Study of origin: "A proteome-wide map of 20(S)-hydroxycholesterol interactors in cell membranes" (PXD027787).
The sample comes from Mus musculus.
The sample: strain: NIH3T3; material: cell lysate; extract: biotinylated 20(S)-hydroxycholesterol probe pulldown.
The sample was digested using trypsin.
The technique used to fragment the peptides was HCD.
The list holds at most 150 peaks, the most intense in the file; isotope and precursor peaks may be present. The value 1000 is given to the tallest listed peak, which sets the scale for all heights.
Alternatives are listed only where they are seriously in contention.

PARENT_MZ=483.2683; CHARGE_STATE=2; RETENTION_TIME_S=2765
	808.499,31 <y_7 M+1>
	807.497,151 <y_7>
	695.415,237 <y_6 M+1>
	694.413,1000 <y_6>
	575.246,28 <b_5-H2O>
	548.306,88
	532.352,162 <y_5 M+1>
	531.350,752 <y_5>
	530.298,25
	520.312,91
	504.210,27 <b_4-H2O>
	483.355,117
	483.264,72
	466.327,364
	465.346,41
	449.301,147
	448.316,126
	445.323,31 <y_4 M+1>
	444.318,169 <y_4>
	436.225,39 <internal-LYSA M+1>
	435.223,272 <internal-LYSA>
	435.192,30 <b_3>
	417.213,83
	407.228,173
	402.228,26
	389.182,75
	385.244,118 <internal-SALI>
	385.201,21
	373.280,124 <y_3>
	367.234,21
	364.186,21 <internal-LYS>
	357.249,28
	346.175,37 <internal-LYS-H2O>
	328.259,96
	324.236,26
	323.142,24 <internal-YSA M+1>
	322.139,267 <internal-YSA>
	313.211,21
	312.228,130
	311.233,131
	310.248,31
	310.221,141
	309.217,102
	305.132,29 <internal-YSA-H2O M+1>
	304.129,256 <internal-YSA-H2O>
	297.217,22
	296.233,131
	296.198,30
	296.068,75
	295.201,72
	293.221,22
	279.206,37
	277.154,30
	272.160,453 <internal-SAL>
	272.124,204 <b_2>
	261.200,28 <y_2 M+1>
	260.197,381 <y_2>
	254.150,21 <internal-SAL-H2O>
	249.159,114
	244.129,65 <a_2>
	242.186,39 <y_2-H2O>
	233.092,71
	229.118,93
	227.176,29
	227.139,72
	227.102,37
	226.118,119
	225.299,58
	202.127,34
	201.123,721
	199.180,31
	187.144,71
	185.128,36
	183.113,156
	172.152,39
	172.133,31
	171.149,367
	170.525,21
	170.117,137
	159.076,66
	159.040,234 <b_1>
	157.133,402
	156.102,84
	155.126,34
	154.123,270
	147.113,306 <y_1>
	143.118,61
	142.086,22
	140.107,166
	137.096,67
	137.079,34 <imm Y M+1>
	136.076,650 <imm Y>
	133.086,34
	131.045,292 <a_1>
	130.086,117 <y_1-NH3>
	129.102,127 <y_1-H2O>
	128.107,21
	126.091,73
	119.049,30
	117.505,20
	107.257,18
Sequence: [Carbamyl]-DLYSALIK
Estimated probability: 0.90
Modifications: carbamylation on the N-terminus | Elemental formula: C44H72N10O14 | Mass error: -0.9 ppm | Intensity explained: 52% | Bonds covered: 7 of 7 | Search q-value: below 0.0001 | Protein: CAAX prenyl protease 1 homolog (Zmpste24, Q80W54) | Species: Mus musculus | Observed mass: 964.522 Da | Stretches of unproven order: none